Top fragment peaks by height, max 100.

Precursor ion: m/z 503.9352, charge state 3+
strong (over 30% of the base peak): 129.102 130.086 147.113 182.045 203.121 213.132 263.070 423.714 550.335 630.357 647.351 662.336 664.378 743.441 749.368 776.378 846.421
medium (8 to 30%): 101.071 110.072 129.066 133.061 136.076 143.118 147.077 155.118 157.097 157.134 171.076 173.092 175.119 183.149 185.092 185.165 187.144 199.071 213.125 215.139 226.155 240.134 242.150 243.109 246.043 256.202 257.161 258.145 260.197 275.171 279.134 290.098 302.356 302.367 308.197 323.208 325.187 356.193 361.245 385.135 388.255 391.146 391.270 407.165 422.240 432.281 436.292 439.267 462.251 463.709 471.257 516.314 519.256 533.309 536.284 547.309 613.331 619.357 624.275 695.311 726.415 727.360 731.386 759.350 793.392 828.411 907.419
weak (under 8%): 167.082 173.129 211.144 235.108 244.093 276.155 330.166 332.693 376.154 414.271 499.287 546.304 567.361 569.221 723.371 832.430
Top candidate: KPPINNPSDDATIK [99%]
Modifications: none
Elemental formula: C65H108N18O23
Calculated mass: 1508.7835 Da
Precursor mass error: +0.2 ppm
Share of listed intensity explained: 38%
Cleavages seen: 12 of 13
Precursor neutral mass: 1508.784 Da
Ion assignments:
129.102  y1-H2O
130.086  y1-NH3
147.113  y1
226.155  b2
260.197  y2
308.197  int PPI
323.208  b3
325.187  int PIN
332.693  b6++
361.245  y3
414.271  y4-H2O
422.240  int PPIN
423.714  y8++
432.281  y4
436.292  b4
533.309  b5-NH3
536.284  int PPINN
547.309  y5
550.335  b5
647.351  b6-NH3
662.336  y6
664.378  b6
749.368  y7
828.411  y8-H2O
846.421  y8

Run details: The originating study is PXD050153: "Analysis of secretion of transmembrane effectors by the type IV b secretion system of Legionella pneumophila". Organism of origin: Legionella pneumophila. Protease: trypsin. Mass spectrometer: Q Exactive. Fragmentation method: HCD.